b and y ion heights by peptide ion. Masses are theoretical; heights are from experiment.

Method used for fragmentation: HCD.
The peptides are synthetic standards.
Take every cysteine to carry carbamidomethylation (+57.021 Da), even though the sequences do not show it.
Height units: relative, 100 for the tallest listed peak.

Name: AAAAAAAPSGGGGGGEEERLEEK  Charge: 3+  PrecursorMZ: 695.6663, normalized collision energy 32
143.0815 13 b2
147.1128 2 y1
214.1186 28 b3
276.1554 4 y2
285.1557 23 b4
356.1928 19 b5
427.2299 17 b6
498.2671 5 b7
673.8127 3 y13²⁺
674.3832 1 y5
702.3235 9 y14²⁺
745.8395 10 y15²⁺
794.3659 100 y16²⁺
803.4258 2 y6
829.8845 28 y17²⁺
865.4030 16 y18²⁺
900.9216 13 y19²⁺
932.4683 2 y7
936.4401 4 y20²⁺
971.9587 2 y21²⁺
1118.5323 1 y9
1175.5538 1 y10
1232.5753 2 y11
1289.5968 2 y12
1346.6183 2 y13
1403.6398 3 y14
1490.6718 3 y15
1587.7245 3 y16

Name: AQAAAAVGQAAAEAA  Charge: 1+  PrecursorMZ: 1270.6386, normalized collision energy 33
200.1030 31 b2
271.1401 53 b3
342.1772 57 b4
413.2143 73 b5
484.2514 100 b6
583.3198 44 b7
640.3413 30 b8
768.3999 26 b9
839.4370 31 b10
910.4741 11 b11

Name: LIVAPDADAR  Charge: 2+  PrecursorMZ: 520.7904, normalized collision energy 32
175.1190 4 y1
227.1754 73 b2
246.1561 39 y2
322.6536 40 y6²⁺
326.2438 23 b3
358.1721 5 y7²⁺
361.1830 1 y3
397.2809 4 b4
432.2201 18 y4
547.2471 5 y5
644.2998 76 y6
715.3369 47 y7
814.4053 100 y8
927.4894 3 y9

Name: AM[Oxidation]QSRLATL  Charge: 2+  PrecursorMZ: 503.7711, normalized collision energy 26
132.1019 16 y1
219.0798 35 b2
233.1496 56 y2
295.6394 4 b5²⁺
304.1867 4 y3
347.1384 6 b3
352.1814 18 b6²⁺
387.7000 30 b7²⁺
394.7349 1 y7²⁺
417.2708 2 y4
434.1704 2 b4
438.2238 39 b8²⁺
468.2526 16 y8²⁺
573.3719 6 y5
590.2715 12 b5
660.4039 28 y6
703.3556 17 b6
774.3927 70 b7
788.4625 100 y7
875.4404 22 b8
935.4979 1 y8

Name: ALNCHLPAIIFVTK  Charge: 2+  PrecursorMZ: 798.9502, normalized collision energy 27
147.1128 10 y1
185.1284 5 b2
248.1605 36 y2
299.1714 5 b3
347.2289 15 y3
439.2211 1 b8²⁺
459.2020 6 b4
494.2973 22 y4
495.7631 12 b9²⁺
552.3051 24 b10²⁺
569.8528 7 y10²⁺
596.2609 29 b5
607.3813 12 y5
625.8394 16 b11²⁺
649.8681 20 y11²⁺
675.3735 5 b12²⁺
706.8896 42 y12²⁺
709.3450 78 b6
720.4655 3 y6
725.8974 8 b13²⁺
763.4316 9 y13²⁺
791.5026 2 y7
806.3978 2 b7
877.4349 7 b8
888.5553 100 y8
990.5189 25 b9
1001.6394 31 y9
1103.6030 29 b10
1138.6982 17 y10
1250.6714 16 b11
1298.7289 5 y11
1349.7399 16 b12
1412.7719 2 y12
1450.7875 3 b13

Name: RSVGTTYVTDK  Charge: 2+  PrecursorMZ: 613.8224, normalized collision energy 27
147.1128 69 y1
262.1397 69 y2
343.2088 3 b3
363.1874 100 y3
383.1981 9 b7²⁺
400.2303 1 b4
432.7323 10 b8²⁺
462.2558 23 y4
483.2562 18 b9²⁺
501.2780 7 b5
540.7697 3 b10²⁺
602.3256 30 b6
625.3192 8 y5
726.3668 5 y6
765.3890 70 b7
864.4574 100 b8
884.4360 4 y8
965.5051 50 b9
983.5044 4 y9
1070.5364 10 y10
1080.5320 84 b10